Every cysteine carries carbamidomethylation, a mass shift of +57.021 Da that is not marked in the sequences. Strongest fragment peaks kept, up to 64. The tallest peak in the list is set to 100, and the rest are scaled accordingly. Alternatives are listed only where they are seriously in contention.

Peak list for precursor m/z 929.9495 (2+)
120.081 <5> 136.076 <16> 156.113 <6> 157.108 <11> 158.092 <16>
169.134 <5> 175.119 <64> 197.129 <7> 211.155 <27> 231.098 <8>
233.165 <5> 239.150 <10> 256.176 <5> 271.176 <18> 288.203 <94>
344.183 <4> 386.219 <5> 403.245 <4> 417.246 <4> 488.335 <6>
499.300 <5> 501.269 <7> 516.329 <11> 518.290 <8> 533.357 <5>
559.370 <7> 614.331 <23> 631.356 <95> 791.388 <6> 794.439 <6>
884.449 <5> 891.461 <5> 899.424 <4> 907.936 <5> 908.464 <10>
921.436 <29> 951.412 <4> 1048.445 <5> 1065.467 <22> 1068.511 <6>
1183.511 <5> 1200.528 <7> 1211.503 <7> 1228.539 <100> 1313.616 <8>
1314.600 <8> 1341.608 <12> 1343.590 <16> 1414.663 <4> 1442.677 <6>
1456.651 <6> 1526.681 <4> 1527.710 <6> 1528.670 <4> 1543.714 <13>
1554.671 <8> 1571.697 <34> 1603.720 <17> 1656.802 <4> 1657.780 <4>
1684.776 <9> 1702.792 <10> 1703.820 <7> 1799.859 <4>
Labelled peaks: 175.119 -> y1 +R | 288.203 -> y2 +L | 417.246 -> y3 +E | 518.290 -> y4 +T | 794.439 -> y6 +YI | 1068.511 -> y8 +CN | 1228.539 -> y9 +C | 1343.590 -> y10 +D | 1456.651 -> y11 +L | 1603.720 -> y12 +F | 1702.792 -> y13 +V | 631.356 -> b5 | 791.388 -> b6 +C | 951.412 -> b7 +C | 1065.467 -> b8 +N | 1341.608 -> b10 +YI | 1571.697 -> b12 +TE | 1684.776 -> b13 +L | 157.108 -> y1-H2O | 158.092 -> y1-NH3 | 271.176 -> y2-NH3 | 501.269 -> y4-NH3 | 891.461 -> y7-NH3 | 499.300 -> b4-NH3 | 1211.503 -> b9-NH3 | 1554.671 -> b12-NH3 | 921.436 -> precursor-NH3^2+ | 231.098 -> int TE | 344.183 -> int ITE | 120.081 -> Imm-F | 136.076 -> Imm-Y
What it could be: {"(fo)-KVFLDCCNYITELR": "probable, 90%"}
Mods: formylation on the N-terminus; Molecular formula: C81H127N21O25S2; Calculated mass: 1857.8753 Da; Protein: Complement C3 (C3, P01024); Protein positions: 722-735; Taxon: Homo sapiens; Observed mass: 1857.884 Da

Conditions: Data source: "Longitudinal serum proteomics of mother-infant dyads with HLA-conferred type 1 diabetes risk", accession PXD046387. The sample originates from Homo sapiens. Sample details: material: serum; clinical group: HLA-conferred type 1 diabetes risk; time: time of delivery. Peptides were generated by digestion with trypsin. Acquisition details: instrument Q Exactive HF, fragmentation HCD.